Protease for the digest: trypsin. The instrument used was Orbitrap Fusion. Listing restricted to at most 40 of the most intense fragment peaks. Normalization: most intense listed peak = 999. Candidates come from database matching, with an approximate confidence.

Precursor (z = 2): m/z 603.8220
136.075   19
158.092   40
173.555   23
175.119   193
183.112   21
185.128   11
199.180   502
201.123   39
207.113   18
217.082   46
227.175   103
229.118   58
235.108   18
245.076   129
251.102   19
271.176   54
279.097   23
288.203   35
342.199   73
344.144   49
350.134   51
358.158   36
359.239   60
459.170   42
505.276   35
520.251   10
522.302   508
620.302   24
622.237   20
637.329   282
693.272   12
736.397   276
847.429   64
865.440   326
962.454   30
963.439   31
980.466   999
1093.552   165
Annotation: 175.119 y1 +R, 288.203 y2 +L, 359.239 y3 +A, 522.302 y4 +Y, 637.329 y5 +D, 736.397 y6 +V, 865.440 y7 +E, 980.466 y8 +D, 1093.552 y9 +L, 227.175 b2 +LL, 342.199 b3 +D, 158.092 y1-NH3, 271.176 y2-NH3, 505.276 y4-NH3, 620.302 y5-NH3, 847.429 y7-H2O, 962.454 y8-H2O, 963.439 y8-NH3, 199.180 a2, 185.128 int AL, 201.123 int LD-CO, 207.113 int YA-CO, 217.082 int DE-CO, 229.118 int LD, 235.108 int YA, 245.076 int DE, 251.102 int DY-CO, 279.097 int DY, 344.144 int DEV, 350.134 int DYA, 358.158 int LDE, 459.170 int DEVD, 136.075 imm(Y)
First choice: LLDEVDYALR
Posterior probability: 99%
Modified residues: none; Theoretical neutral mass: 1205.6292 Da; Residues the ladder does not order: none